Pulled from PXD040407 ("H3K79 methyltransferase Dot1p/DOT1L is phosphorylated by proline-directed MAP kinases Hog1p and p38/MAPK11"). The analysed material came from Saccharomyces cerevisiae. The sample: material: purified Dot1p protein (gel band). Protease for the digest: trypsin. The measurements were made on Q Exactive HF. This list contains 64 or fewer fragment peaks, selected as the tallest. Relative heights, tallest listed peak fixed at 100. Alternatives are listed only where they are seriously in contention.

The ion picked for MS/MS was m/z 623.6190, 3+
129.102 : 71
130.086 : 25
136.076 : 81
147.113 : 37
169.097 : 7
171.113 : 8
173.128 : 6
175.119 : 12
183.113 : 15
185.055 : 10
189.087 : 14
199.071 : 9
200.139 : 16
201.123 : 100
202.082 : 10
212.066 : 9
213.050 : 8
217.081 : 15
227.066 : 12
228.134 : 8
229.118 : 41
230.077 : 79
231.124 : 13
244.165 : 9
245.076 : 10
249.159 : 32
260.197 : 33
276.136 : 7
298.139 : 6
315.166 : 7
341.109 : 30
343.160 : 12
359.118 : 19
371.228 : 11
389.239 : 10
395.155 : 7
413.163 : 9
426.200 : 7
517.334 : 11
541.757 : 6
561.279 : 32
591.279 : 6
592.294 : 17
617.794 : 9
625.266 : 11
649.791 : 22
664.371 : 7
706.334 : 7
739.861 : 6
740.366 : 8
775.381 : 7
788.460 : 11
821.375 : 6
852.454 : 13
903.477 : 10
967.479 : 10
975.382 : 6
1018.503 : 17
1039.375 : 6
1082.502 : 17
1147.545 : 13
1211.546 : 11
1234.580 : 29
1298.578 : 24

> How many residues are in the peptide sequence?
It has 16 residues.

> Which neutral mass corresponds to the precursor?
Mass (neutral) 1867.835 Da, computed as (m/z − 1.00728) × 3.

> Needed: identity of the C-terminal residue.
It is lysine (K).

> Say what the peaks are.
y1 +K (147.113) | y2 +L (260.197) | y3 +E (389.239) | y4 +K (517.334) | y5 +M[Oxidation] (664.371) | y7 +ST (852.454) | y8 +D (967.479) | y9 +D (1082.502) | y9(2+) (541.757) | y10 +E (1211.546) | y11 +S (1298.578) | y11(2+) (649.791) | y12(2+) +L (706.334) | b2 +VE (229.118) | y1-H2O (129.102) | y1-NH3 (130.086) | y3-H2O (371.228) | y8-CH4SO (903.477) | y9-CH4SO (1018.503) | y10-CH4SO (1147.545) | y11-CH4SO (1234.580) | y11-CH4SO(2+) (617.794) | a2 (201.123) | internal NLS (315.166) | internal EDN-H2O (341.109) | internal DNL (343.160) | internal EDN (359.118)

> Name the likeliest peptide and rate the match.
VEDNLSEDDSTM[Oxidation]KELK (prob. 0.99)

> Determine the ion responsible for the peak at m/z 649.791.
The signal at m/z 649.791 corresponds to y11(2+), namely the last 11 residues (SEDDSTMKELK), charge 2+.

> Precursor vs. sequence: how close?
Error -0.3 ppm vs. calculated m/z 623.6192.

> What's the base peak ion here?
That's a2 at m/z 201.123, in other words the first 2 residues (VE), charge 1+, minus CO.

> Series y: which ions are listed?
y1, y2, y3, y4, y5, y7, y8, y9, y10, y11 and y12.